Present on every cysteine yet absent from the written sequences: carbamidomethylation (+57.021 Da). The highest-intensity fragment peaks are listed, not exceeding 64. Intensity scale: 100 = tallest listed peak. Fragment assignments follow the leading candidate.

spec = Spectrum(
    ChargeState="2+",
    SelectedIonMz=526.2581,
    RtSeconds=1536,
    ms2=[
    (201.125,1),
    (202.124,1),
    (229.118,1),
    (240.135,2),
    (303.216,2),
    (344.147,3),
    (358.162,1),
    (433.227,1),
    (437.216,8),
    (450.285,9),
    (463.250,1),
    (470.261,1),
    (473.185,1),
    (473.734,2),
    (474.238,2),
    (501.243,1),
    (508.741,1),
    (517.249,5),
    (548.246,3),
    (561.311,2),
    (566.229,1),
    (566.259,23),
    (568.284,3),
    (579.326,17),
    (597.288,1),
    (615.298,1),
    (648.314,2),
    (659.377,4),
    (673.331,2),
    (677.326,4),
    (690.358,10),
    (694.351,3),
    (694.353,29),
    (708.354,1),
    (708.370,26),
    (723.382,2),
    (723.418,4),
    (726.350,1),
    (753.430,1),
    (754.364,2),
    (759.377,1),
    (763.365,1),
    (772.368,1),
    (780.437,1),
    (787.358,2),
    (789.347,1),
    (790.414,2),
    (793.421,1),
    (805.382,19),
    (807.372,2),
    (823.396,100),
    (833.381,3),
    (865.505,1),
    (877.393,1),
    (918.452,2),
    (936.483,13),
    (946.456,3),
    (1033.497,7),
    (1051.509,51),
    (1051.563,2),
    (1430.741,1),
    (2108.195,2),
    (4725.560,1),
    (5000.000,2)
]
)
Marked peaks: 303.216 is y_2 +KR; 450.285 is y_3 +F; 579.326 is y_4 +E; 708.370 is y_5 +E; 823.396 is y_6 +D; 936.483 is y_7 +L; 229.118 is b_2 +DL; 344.147 is b_3 +D; 473.185 is b_4 +E; 877.393 is b_7 +EFK; 561.311 is y_4-H2O; 690.358 is y_5-H2O; 805.382 is y_6-H2O; 201.125 is a_2; 517.249 is precursor-H2O++; 1051.509 is precursor; 358.162 is LDE internal
Candidates: {"DLDEEFKR": "weak, 60%", "DIEDEFRK": "weak, 40%"}
Another sequence also explains some of the peaks.

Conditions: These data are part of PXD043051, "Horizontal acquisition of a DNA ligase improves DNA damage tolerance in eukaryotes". The sample material stems from Adineta vaga. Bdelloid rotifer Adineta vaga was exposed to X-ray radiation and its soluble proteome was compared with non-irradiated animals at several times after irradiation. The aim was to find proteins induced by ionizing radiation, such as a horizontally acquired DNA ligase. Sample details: material: whole animal soluble protein extract. The enzyme used for digestion was trypsin. The mass spectrometer was timsTOF Pro.